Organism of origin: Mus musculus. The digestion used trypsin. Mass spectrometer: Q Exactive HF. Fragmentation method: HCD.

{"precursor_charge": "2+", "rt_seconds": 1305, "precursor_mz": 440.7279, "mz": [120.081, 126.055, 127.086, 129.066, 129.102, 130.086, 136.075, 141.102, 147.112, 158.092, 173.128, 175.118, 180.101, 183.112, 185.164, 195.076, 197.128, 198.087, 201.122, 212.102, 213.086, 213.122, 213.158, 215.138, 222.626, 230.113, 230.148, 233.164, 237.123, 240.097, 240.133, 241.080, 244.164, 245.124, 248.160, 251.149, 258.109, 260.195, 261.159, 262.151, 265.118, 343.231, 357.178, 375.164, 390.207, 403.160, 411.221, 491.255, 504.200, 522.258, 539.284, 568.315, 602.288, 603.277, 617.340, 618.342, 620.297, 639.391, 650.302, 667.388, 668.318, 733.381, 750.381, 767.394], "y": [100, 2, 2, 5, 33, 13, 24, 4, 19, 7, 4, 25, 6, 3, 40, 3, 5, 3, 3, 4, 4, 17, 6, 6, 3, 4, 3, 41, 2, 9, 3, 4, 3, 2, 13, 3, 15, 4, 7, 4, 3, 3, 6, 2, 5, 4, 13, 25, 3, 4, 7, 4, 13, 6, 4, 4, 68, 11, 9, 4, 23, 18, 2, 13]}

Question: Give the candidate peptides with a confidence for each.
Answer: FLETQSR
Confidence: very strong, 99%
Lower-ranked matches: nothing close

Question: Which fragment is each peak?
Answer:
y1 +R 175.118
y2 +S 262.151
y5 +ETQ 620.297
y6 +L 733.381
b2 +FL 261.159
b3 +E 390.207
b4 +T 491.255
y1-NH3 158.092
y2-NH3 245.124
y4-H2O++ 237.123
y5-NH3 603.277
b5-NH3 602.288
a2 233.164
int. TQ-H2O 212.102
int. TQ 230.113
imm. F 120.081

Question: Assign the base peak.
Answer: m/z 120.081, ion imm. F, the immonium ion of phenylalanine.

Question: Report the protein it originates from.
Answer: Protein Mis18-beta (Oip5, A2AQ14), residues 11 to 17.

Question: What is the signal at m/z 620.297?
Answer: That peak, m/z 620.297, is y5: the last 5 residues (ETQSR), charge 1+.

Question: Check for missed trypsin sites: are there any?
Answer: None were missed.